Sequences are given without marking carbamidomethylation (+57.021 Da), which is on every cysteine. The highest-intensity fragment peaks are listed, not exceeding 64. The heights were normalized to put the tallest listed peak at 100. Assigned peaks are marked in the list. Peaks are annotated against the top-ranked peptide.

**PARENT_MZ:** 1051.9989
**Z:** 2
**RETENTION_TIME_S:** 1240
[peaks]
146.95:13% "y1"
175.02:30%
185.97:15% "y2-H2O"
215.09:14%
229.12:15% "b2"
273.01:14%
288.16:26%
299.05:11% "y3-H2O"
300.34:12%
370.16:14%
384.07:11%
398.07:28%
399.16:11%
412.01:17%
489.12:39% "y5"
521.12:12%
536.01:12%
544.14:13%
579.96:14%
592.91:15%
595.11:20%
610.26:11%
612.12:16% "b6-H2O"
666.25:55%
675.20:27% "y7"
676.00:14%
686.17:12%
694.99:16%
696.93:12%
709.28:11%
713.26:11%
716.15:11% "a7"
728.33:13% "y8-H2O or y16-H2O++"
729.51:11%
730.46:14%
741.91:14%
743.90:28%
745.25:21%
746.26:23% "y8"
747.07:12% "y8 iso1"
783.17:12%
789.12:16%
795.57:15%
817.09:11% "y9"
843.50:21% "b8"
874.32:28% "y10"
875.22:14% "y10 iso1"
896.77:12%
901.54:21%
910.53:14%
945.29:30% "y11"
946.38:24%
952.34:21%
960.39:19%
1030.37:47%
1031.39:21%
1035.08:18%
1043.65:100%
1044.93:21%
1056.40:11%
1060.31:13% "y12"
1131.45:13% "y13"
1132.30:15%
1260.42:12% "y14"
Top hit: IDVTNSNVEADAGAAGEGDLGK [99%]
PTMs: none
Chemical formula: C85H139N25O37
Mass error: +3.3 ppm
Bond coverage: 11 of 21
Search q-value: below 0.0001
Protein match: Tyrosine-protein kinase Abl (Abl, P00522)
Location: 1308-1329
Stretches of unproven order: I1-D2, V3-V8, G16-E17, G18-G21

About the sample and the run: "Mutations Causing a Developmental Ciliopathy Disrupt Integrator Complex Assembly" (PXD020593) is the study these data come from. Species in the dataset: Drosophila melanogaster and Homo sapiens. Sample details: strain: S2. The proteins underwent trypsin digestion. Run on Orbitrap Fusion. Fragment m/z values are accurate only to about 0.5.